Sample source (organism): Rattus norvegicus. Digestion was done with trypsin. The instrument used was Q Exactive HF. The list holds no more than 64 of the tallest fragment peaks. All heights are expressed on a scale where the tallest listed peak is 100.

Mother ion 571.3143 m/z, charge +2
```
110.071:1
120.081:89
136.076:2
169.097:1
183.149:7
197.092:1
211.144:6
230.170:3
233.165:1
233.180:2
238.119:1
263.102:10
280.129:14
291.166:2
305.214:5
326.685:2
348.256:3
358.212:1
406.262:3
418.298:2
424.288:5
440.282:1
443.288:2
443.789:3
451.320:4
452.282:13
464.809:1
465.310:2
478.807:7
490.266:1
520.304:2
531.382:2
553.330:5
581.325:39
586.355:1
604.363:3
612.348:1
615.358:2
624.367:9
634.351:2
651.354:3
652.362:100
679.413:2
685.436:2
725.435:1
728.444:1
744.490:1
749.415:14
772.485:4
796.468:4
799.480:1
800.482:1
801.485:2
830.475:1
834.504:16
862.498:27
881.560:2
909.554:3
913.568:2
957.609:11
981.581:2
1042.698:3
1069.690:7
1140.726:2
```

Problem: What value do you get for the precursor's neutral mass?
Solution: The expression (m/z − 1.00728) × 2 evaluates to 1140.614 Da.

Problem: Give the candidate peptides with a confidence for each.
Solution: (+304.21)-FEAPLFN (prob. 0.90)

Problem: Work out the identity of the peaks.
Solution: 652.362 is b3 | 120.081 is immonium F | 581.325 is b2 | 862.498 is b5 | 834.504 is a5 | 749.415 is b4 | 280.129 is y2 | 452.282 is b1 | 263.102 is y2-NH3 | 624.367 is a3 | 183.149 is internal PL-CO | 211.144 is internal PL | 553.330 is a2 | 424.288 is a1 | 305.214 is whole tag | 634.351 is b3-H2O | 490.266 is y4 | 358.212 is internal PLF | 169.097 is internal AP

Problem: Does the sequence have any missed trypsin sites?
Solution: No missed sites.

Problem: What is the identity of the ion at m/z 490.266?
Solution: What appears at m/z 490.266 is y4, namely the last 4 residues (PLFN), charge 1+.

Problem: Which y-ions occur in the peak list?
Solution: y2 and y4.

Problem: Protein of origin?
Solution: NADH-ubiquinone oxidoreductase 75 kDa subunit, mitochondrial (Ndufs1, Q66HF1), residues 409 to 415.